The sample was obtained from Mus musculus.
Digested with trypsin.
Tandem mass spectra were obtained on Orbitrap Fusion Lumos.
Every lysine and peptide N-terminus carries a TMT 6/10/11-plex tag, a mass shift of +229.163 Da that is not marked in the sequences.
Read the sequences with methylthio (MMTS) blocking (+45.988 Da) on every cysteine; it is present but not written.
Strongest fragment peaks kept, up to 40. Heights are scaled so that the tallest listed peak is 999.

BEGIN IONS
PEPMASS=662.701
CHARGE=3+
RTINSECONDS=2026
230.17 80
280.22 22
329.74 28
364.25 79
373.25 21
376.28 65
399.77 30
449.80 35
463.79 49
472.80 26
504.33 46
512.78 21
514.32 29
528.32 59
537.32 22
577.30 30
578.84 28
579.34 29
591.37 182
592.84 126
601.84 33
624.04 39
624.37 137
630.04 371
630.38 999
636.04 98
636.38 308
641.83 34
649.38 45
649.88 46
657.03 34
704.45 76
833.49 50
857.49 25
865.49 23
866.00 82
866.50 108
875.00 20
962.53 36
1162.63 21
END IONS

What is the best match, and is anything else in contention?
KAS(ph)AQEEISQK
ID confidence: 99%
Alternatives: none

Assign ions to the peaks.
376.28 (y1); 504.33 (y2); 591.37 (y3); 704.45 (y4); 833.49 (y5); 962.53 (y6); 329.74 (b2++); 512.78 (b5++); 577.30 (b6++); 641.83 (b7++); 364.25 (b3-H3PO4++); 399.77 (b4-H3PO4++); 463.79 (b5-H3PO4++); 528.32 (b6-H3PO4++); 592.84 (b7-H3PO4++); 649.38 (b8-H3PO4++); 630.04 (p-H3PO4+++); 657.03 (p-NH3+++); 230.17 (cleaved tag); 649.88 (b8-H3PO4++ iso1)